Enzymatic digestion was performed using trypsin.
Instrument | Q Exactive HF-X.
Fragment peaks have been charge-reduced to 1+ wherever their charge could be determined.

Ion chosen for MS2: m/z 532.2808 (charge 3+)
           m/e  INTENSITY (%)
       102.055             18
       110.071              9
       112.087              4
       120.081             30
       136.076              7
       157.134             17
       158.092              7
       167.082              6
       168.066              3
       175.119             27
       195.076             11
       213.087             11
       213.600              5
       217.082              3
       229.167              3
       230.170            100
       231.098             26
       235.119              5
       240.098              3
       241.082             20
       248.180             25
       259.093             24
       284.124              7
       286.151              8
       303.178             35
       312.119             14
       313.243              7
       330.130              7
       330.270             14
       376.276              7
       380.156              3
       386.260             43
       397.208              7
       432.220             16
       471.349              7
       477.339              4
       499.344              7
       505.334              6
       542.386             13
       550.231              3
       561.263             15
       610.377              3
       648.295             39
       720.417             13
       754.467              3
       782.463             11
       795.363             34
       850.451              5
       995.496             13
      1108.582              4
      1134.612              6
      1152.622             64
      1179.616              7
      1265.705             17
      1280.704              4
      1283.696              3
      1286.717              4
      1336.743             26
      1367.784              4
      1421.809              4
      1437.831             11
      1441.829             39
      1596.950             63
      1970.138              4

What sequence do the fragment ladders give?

The neutral mass is 1593.821 Da for the 3+ precursor at m/z 532.2808.

The y series goes from the C-terminus, and its starting value is water plus a proton (19.018):
y1 175.119: +156.101 = R
y2 303.178: +128.059 = Q
y3 432.220: +129.042 = E
y4 561.263: +129.043 = E
y5 648.295: +87.032 = S
y6 795.363: +147.068 = F
y7 1152.622: +357.259 = K(+229.16)
y8 1265.705: +113.083 = L/I
y9 1336.743: +71.038 = A
Remainder from the last y ion to MH+: 258.08 = maybe E + E

b series read N-terminus first; origin at a proton (1.007):
b2 259.093: +258.086 = maybe E + E
b3 330.130: +71.037 = A

Putting the steps together: {258.086}ALK[+229.1629]FSEEQR. This is not a full sequence. I and L are not distinguished.

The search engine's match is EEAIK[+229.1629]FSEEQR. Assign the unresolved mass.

- EE: calculated 258.085, observed 258.086
Calculated mass 1593.820 Da; observed 1593.821 Da.

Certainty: almost certain
Interpreted peaks: 102.055 a(1); 112.087 imm(R-NH3); 120.081 imm(F); 158.092 y(1)-NH3; 175.119 y(1); 217.082 internal SE; 230.170 tag ion; 231.098 a(2); 241.082 b(2)-H2O; 259.093 b(2); 286.151 y(2)-NH3; 303.178 y(2); 312.119 b(3)-H2O; 330.130 b(3); 432.220 y(3); 471.349 internal IK[+229.1629]; 477.339 internal K[+229.1629]F-CO; 505.334 internal K[+229.1629]F; 542.386 internal AIK[+229.1629]; 561.263 y(4); 648.295 y(5); 782.463 b(5)-H2O; 795.363 y(6); 1134.612 y(7)-H2O; 1152.622 y(7); 1265.705 y(8); 1336.743 y(9)